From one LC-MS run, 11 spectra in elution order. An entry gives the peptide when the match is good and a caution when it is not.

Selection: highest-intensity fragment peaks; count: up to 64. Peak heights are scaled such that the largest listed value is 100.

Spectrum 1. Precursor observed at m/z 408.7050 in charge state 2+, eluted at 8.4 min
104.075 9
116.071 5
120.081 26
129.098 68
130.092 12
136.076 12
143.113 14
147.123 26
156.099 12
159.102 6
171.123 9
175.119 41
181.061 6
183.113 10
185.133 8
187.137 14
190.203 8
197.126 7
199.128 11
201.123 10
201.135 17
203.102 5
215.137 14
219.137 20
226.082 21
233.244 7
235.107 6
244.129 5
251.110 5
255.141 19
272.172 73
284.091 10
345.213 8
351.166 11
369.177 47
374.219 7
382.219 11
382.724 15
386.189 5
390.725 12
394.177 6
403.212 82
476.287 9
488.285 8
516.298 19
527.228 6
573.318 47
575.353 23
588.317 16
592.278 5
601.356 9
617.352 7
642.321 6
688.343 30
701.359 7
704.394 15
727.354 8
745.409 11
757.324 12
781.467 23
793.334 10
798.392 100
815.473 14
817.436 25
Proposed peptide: NEGLMPR (confidence 90%)
Monoisotopic mass: 815.3960 Da
Mass error: -0.6 ppm
Matched intensity: 27%
Precursor neutral mass: 815.395 Da
Assignments: [(403.212, "y(3)"), (272.172, "y(2)"), (573.318, "y(5)"), (175.119, "y(1)"), (226.082, "b(2)-H2O"), (516.298, "y(4)"), (284.091, "b(3)-NH3"), (527.228, "b(5)-H2O"), (386.189, "y(3)-NH3")]

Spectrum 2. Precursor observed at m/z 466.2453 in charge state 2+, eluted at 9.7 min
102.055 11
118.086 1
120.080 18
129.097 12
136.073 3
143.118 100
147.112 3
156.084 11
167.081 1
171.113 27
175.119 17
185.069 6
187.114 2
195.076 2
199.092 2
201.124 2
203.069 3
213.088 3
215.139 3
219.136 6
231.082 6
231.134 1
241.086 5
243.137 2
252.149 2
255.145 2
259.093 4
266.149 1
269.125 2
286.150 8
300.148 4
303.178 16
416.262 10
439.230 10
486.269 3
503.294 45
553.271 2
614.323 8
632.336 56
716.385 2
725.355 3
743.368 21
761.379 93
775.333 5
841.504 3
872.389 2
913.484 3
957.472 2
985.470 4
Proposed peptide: GLEESLQR (confidence 95%)
Monoisotopic mass: 930.4771 Da
Mass error: -1.1 ppm
Matched intensity: 75%
Precursor neutral mass: 930.476 Da
Assignments: [(143.118, "a(2)"), (761.379, "y(6)"), (632.336, "y(5)"), (503.294, "y(4)"), (171.113, "b(2)"), (743.368, "y(6)-H2O"), (175.119, "y(1)"), (303.178, "y(2)"), (102.055, "E immonium"), (416.262, "y(3)"), (614.323, "y(5)-H2O"), (286.150, "y(2)-NH3"), (259.093, "internal EE"), (486.269, "y(4)-NH3"), (201.124, "internal SL"), (252.149, "y(4)++")]

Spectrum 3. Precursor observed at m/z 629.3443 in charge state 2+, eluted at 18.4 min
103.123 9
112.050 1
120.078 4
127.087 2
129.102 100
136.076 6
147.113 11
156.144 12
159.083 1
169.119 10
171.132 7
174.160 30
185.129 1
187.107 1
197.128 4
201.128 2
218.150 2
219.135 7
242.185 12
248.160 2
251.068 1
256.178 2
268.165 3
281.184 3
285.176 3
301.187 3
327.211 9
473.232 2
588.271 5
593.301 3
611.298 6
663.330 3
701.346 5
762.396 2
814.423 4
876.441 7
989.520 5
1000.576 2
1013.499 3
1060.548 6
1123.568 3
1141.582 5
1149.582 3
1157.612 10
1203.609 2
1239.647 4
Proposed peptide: no confident match
Precursor neutral mass: 1256.674 Da

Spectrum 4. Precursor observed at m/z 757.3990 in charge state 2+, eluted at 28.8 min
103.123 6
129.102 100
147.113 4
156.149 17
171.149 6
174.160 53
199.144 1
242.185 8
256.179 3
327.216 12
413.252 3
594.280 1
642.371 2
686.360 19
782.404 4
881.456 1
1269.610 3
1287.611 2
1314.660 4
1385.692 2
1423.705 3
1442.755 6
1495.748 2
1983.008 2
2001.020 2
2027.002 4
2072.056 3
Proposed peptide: no reliable match
Precursor neutral mass: 1512.783 Da

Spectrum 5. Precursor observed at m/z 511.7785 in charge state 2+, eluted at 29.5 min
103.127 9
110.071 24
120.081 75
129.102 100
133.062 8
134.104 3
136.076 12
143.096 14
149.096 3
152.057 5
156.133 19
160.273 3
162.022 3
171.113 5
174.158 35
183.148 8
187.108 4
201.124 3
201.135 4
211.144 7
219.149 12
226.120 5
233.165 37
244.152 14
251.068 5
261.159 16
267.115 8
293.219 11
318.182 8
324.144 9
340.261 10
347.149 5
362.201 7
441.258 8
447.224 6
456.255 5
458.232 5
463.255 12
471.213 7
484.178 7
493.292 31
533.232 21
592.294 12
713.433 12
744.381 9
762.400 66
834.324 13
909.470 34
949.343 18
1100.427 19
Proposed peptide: IFSLAETNK (confidence 50%); alternatively LFTDQISAK (confidence 5%)
The fragments do not clearly separate these candidates.
Precursor neutral mass: 1021.542 Da
Assignments, taking the likeliest candidate: [(129.102, "y(1)-H2O"), (120.081, "F immonium"), (762.400, "b(7)"), (233.165, "a(2)"), (909.470, "y(8)"), (261.159, "b(2)"), (744.381, "b(7)-H2O"), (362.201, "y(3)")]

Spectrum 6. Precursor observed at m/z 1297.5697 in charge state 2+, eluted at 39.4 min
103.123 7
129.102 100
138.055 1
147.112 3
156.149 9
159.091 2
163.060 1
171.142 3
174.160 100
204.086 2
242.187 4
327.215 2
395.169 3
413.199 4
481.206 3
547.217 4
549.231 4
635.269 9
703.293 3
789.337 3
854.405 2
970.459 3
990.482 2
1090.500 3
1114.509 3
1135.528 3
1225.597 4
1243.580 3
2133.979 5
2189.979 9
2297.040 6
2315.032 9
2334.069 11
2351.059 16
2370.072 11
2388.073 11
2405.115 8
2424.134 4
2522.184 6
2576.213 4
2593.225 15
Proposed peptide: none found
Precursor neutral mass: 2593.125 Da

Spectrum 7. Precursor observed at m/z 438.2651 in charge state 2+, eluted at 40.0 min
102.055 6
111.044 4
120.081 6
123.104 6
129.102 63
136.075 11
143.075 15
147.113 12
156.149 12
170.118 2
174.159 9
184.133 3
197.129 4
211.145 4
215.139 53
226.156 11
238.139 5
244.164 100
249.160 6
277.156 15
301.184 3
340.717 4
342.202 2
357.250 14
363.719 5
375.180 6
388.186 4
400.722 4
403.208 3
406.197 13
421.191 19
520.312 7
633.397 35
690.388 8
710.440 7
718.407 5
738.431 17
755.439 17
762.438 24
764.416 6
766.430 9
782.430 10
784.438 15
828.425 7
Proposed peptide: LELYLPK (confidence 98%)
Monoisotopic mass: 874.5164 Da
Mass error: -0.9 ppm
Matched intensity: 64%
Precursor neutral mass: 874.516 Da
Assignments: [(244.164, "y(2)"), (129.102, "y(1)-H2O"), (215.139, "a(2)"), (633.397, "y(5)"), (762.438, "y(6)"), (277.156, "internal LY"), (357.250, "y(3)"), (406.197, "internal ELY"), (147.113, "y(1)"), (226.156, "y(2)-H2O"), (136.075, "Y immonium"), (520.312, "y(4)"), (249.160, "internal LY-CO"), (102.055, "E immonium"), (388.186, "internal ELY-H2O"), (211.145, "internal LP")]

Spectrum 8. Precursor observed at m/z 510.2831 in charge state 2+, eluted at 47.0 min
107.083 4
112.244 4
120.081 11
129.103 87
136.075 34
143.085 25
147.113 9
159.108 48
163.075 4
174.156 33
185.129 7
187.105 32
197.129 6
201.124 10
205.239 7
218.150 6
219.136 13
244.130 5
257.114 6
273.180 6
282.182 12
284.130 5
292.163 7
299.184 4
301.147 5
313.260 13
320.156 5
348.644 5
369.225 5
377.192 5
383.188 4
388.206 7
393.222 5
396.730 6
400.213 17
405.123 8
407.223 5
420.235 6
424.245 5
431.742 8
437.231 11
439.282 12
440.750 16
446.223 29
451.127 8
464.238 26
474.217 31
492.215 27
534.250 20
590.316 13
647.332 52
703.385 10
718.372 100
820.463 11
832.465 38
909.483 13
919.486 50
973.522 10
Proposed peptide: unassigned
Precursor neutral mass: 1018.552 Da

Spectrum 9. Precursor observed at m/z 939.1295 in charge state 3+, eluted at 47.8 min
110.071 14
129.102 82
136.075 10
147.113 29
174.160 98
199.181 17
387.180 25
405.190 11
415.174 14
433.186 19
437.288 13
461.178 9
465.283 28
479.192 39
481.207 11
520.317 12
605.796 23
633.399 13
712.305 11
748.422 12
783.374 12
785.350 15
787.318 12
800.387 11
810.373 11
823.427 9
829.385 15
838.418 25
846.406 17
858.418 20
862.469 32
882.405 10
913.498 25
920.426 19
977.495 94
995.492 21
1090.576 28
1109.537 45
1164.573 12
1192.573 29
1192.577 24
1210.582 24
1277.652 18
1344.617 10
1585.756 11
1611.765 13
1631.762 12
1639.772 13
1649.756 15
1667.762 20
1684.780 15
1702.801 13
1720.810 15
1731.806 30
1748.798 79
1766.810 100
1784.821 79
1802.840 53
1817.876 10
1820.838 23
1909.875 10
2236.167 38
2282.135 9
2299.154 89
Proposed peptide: unidentified
Precursor neutral mass: 2814.367 Da

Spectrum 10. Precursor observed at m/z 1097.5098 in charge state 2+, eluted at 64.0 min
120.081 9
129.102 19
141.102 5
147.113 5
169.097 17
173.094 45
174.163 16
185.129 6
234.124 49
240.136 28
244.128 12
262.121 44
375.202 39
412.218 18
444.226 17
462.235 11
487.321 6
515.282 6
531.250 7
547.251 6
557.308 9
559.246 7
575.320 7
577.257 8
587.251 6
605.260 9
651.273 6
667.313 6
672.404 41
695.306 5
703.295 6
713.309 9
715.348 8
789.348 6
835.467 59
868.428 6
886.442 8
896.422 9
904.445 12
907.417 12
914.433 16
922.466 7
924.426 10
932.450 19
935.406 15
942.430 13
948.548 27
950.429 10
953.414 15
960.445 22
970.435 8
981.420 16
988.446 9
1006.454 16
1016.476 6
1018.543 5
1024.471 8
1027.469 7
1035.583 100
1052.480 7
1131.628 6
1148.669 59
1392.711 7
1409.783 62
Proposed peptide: unassigned
Precursor neutral mass: 2193.005 Da

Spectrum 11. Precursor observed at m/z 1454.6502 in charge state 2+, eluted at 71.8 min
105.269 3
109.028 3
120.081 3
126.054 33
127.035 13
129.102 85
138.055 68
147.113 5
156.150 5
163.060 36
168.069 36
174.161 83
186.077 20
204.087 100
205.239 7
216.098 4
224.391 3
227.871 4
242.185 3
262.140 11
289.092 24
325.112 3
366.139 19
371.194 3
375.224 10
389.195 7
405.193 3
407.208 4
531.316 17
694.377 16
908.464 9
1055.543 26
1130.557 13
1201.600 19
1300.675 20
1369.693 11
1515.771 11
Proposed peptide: no reliable match
Precursor neutral mass: 2907.286 Da

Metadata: Enzymatic digestion was performed using trypsin.